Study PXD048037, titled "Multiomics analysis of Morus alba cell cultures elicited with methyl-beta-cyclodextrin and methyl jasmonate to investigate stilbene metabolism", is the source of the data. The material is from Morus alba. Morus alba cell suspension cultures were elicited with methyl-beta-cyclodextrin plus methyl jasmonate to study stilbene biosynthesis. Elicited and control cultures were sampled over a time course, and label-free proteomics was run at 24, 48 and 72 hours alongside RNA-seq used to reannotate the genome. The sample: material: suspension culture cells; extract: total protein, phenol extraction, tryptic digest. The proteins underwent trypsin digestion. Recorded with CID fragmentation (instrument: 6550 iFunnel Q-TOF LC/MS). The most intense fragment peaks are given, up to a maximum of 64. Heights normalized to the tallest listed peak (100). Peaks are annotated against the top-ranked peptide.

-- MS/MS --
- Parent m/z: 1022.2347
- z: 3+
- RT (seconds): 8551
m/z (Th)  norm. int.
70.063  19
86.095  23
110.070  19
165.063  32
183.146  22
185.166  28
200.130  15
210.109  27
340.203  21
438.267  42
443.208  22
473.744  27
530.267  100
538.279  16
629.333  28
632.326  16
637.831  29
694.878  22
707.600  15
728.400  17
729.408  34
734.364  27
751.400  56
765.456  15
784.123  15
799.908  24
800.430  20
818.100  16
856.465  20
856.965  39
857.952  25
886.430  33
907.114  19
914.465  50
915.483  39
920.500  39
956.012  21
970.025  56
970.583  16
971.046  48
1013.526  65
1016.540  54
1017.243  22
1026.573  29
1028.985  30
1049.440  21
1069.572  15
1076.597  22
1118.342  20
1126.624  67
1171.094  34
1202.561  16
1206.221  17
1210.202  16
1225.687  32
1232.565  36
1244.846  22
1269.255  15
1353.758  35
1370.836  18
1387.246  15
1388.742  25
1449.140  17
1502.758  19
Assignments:
- y5, 530.267
- y6, 629.333
- y7, 728.400
- y9, 914.465
- y10, 1013.526
- y11, 1126.624
- y12, 1225.687
- y13, 1353.758
- b11++, 637.831
- b13++, 751.400
- b14++, 799.908
- b15++, 856.465
- b16++, 920.500
- b17++, 970.025
- b18++, 1026.573
- b26-NH3++, 1388.742
- p-NH3+++, 1016.540
- internal-LNPI, 438.267
- immonium P, 70.063
- immonium L/I, 86.095
- immonium H, 110.070
- b15++ isotope, 856.965
Plausible peptides:
1. HAMEIIHLLTDLNPIQVIVDAVVNSGPR - 90%
Modifications: none
Calculated mass: 3063.6539 Da
Precursor mass error: +9.2 ppm
Order not shown by the fragments: H1-D11, L12-N13, D20-A21, N24-R28